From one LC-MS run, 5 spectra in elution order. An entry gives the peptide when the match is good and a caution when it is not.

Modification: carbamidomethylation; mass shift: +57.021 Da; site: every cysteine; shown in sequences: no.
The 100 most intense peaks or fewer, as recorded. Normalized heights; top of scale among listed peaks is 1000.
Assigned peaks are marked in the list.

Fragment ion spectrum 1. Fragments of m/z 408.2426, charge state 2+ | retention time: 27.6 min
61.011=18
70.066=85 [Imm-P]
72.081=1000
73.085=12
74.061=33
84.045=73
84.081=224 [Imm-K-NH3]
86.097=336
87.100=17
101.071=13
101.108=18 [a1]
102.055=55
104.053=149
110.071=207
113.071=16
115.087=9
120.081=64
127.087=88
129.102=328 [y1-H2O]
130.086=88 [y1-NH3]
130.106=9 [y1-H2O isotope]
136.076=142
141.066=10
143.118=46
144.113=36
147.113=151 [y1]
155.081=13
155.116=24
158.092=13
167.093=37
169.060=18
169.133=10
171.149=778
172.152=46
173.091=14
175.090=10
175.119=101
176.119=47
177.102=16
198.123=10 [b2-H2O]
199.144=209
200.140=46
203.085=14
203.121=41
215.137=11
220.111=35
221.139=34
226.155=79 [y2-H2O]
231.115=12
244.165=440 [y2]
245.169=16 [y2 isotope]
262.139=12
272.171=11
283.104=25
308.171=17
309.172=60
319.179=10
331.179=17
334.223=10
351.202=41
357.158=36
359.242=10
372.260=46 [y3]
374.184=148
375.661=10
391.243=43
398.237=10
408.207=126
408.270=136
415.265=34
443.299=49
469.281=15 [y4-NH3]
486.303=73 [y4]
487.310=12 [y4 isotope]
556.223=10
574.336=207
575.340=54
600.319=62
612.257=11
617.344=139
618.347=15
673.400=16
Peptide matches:
#1 KSNNKPK [70%]

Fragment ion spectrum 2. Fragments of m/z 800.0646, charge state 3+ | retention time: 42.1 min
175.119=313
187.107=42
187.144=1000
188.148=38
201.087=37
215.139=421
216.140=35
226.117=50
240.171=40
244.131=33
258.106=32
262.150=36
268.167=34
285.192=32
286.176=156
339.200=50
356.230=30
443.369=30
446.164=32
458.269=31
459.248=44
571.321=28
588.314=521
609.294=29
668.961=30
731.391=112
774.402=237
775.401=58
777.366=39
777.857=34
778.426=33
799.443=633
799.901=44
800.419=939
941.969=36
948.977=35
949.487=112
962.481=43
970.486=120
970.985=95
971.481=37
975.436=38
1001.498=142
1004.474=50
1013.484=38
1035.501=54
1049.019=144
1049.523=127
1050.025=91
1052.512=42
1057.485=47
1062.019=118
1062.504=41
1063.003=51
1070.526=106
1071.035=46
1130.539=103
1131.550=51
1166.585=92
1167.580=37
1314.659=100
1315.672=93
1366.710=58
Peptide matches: none found

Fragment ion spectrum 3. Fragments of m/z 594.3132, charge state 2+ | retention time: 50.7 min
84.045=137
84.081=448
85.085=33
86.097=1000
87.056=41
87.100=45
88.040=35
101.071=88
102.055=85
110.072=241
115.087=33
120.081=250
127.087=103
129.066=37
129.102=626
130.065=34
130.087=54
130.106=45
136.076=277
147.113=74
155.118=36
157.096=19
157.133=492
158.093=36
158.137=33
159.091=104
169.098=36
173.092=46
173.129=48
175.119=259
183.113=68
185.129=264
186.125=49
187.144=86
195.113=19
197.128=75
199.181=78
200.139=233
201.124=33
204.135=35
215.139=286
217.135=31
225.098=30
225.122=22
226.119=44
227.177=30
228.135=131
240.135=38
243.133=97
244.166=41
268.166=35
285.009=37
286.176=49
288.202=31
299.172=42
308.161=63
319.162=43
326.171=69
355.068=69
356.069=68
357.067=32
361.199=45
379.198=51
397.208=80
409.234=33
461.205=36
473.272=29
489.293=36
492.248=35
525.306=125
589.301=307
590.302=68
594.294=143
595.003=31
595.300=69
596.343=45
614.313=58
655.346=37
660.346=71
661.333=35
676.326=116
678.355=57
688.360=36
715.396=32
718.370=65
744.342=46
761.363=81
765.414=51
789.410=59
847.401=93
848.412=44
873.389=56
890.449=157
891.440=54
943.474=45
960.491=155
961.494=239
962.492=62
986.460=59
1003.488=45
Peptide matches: unidentified

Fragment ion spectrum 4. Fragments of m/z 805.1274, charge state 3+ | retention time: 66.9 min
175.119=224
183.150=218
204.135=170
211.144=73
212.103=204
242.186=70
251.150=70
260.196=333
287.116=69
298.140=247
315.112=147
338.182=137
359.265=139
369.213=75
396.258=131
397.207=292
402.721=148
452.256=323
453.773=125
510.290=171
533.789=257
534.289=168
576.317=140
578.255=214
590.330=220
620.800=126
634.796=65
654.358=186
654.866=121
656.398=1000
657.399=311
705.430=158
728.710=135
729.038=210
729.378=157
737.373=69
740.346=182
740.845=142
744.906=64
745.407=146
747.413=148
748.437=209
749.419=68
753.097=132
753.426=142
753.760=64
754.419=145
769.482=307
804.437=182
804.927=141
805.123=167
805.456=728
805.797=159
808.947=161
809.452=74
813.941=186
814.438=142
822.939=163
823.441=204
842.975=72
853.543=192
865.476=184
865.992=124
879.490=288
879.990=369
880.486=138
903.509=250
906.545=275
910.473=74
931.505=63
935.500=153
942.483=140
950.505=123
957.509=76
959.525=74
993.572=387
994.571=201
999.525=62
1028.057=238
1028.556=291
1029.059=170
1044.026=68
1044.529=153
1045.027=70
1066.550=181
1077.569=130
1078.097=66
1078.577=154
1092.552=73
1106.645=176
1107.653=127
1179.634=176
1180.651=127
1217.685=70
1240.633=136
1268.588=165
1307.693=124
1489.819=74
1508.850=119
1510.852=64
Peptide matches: none found

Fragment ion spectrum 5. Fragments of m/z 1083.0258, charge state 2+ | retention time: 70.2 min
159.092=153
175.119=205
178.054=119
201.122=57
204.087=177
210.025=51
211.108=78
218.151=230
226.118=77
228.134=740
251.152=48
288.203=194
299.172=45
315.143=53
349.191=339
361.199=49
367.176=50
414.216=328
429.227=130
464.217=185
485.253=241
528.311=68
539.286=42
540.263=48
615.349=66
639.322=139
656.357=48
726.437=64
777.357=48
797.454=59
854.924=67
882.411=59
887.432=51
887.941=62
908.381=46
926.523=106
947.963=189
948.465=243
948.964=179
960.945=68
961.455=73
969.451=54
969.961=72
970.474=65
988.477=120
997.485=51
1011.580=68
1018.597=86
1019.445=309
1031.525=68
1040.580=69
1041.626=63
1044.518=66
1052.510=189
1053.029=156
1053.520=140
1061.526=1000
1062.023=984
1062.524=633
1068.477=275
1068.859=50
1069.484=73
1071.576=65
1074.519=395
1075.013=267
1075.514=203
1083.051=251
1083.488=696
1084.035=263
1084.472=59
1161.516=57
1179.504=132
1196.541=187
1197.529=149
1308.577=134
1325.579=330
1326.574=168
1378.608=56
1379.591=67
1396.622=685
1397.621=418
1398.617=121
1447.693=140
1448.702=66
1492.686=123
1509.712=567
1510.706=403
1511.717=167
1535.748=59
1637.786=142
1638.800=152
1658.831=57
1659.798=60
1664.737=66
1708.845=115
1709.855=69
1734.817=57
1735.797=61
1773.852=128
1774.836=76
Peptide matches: no reliable match

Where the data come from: The sample comes from Dreissena polymorpha. Proteins run briefly into SDS-PAGE, excised as a single band, trypsin digested; peptides analysed by LC-MS/MS on a Q Exactive HF. Cleaved with trypsin.